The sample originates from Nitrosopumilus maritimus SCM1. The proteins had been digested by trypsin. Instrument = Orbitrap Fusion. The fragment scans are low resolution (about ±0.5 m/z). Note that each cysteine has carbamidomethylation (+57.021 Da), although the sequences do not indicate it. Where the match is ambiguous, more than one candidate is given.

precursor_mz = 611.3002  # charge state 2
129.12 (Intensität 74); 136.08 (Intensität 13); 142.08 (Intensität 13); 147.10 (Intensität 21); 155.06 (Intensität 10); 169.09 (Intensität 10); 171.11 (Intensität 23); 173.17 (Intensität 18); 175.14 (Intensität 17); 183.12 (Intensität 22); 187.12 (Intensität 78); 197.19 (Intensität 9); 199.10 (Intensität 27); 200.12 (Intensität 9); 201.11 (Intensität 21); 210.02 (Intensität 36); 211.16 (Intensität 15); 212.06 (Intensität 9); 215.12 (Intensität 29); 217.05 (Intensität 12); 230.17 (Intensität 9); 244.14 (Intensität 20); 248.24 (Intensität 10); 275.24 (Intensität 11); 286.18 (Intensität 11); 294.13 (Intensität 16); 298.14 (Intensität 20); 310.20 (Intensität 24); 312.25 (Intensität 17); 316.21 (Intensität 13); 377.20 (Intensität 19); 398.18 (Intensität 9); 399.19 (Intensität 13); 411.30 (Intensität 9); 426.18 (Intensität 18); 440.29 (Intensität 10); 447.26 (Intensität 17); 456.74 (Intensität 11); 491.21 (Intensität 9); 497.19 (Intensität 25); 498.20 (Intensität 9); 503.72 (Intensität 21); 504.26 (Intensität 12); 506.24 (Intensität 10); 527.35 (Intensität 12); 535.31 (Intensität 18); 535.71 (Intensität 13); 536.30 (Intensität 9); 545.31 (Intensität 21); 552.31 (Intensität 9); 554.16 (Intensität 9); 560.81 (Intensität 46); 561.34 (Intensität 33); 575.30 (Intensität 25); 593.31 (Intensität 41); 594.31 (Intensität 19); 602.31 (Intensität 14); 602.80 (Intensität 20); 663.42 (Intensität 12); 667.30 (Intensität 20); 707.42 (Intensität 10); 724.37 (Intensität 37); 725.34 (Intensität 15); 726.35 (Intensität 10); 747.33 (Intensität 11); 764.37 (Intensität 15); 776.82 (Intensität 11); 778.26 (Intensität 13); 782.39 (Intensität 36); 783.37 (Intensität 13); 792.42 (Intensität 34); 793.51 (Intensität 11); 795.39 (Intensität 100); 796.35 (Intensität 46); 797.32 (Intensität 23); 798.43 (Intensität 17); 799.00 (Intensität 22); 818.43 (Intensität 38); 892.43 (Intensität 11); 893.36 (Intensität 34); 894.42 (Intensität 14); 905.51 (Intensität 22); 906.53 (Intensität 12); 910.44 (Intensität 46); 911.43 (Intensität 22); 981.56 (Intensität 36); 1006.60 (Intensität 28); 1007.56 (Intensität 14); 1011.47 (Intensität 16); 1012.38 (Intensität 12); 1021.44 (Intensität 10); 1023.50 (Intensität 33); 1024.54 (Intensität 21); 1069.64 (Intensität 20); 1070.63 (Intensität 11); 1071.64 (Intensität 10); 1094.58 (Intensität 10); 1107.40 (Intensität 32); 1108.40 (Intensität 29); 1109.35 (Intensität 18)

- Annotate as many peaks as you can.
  [(147.10, "y1"), (310.20, "y2"), (447.26, "y3"), (667.30, "y5"), (782.39, "y6"), (910.44, "y7"), (1023.50, "y8"), (560.81, "y9++"), (199.10, "b2"), (312.25, "b3"), (440.29, "b4"), (129.12, "y1-H2O"), (593.31, "y4-NH3"), (764.37, "y6-H2O"), (892.43, "y7-H2O"), (294.13, "b3-H2O"), (171.11, "a2"), (602.31, "prec-H2O++"), (136.08, "imm. Y"), (783.37, "y6 iso1"), (911.43, "y7 iso1"), (1024.54, "y8 iso1")]

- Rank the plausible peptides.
  TPIQDGYHYK
P(correct): 99%

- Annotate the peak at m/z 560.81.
  m/z 560.81 corresponds to y9++, i.e. the last 9 residues (PIQDGYHYK), charge 2+.

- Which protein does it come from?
  Uncharacterized protein (Nmar_1505, A9A4U7), residues 143 to 152.